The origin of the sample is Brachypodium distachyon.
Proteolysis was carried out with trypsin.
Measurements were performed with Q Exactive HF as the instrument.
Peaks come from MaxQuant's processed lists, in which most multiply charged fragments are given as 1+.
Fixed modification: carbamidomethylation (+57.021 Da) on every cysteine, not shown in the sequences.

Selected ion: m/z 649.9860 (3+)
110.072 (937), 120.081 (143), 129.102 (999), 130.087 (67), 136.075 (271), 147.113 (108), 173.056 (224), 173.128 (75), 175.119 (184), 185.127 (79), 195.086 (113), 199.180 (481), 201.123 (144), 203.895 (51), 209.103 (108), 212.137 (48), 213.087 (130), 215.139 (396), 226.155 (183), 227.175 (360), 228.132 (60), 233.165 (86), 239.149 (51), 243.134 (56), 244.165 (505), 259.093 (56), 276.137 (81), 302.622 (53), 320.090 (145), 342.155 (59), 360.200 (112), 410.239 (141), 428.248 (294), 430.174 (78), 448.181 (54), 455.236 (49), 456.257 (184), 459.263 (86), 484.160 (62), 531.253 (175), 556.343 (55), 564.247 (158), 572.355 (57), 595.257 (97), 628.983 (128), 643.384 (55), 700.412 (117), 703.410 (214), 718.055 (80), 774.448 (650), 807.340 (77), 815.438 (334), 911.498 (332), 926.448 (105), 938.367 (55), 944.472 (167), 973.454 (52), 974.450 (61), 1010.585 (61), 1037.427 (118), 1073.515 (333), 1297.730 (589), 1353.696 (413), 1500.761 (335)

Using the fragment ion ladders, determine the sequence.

The 3+ precursor at m/z 649.9860 corresponds to a neutral mass of 1946.936 Da.

y ladder, starting at 19.018 for water plus a proton, read from the C-terminus:
y1 147.113: +128.095 = K
y2 244.165: +97.052 = P
y4 428.248: +184.083 = perhaps P + S (order unknown)
y5 556.343: +128.095 = K
y6 703.410: +147.067 = F
y7 774.448: +71.038 = A
y8 911.498: +137.050 = H
y9 1010.585: +99.087 = V
y 1353.696: +343.111 = a gap, left open
y 1500.761: +147.065 = F
Interval from the last y ion to the full peptide (MH+): 447.18 = a gap, left open

The b ions, taken from the N-terminus, build up from a proton (1.007):
b2 173.056: +172.049 = perhaps D + G (order unknown)
b3 320.090: +147.034 = M(+15.99)
b4 448.181: +128.091 = K
b5 595.257: +147.076 = F
b7 807.340: +212.083 = perhaps D + P (order unknown)
b8 938.367: +131.027 = M
b9 1037.427: +99.060 = V

Together the steps give {172.049}M(ox)KF{212.083}MVHAFK{184.083}PK, with each open stretch written as its mass.

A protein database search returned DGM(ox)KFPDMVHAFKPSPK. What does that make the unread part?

DG accounts for the 172.049 gap (calc. 172.048).
PD accounts for the 212.083 gap (calc. 212.080).
PS accounts for the 184.083 gap (calc. 184.085).
Peptide mass: 1946.938 Da (calculated).

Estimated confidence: 0.99
Fragment annotation:
m/z 129.10: y1-H2O
m/z 110.07: imm. H
m/z 774.45: y7
m/z 244.17: y2
m/z 1353.70: y12
m/z 1500.76: y13
m/z 911.50: y8
m/z 428.25: y4
m/z 173.06: b2
m/z 703.41: y6
m/z 456.26: y8²⁺
m/z 226.16: y2-H2O
m/z 531.25: b5-CH4SO
m/z 320.09: b3
m/z 120.08: imm. F
m/z 410.24: y4-H2O
m/z 213.09: int. PD
m/z 1037.43: b9
m/z 147.11: y1
m/z 209.10: int. HA
m/z 595.26: b5
m/z 276.14: int. M(ox)K
m/z 430.17: b4-H2O
m/z 807.34: b7
m/z 130.09: y1-NH3
m/z 1010.59: y9
m/z 556.34: y5
m/z 938.37: b8
m/z 448.18: b4
m/z 455.24: int. VHAF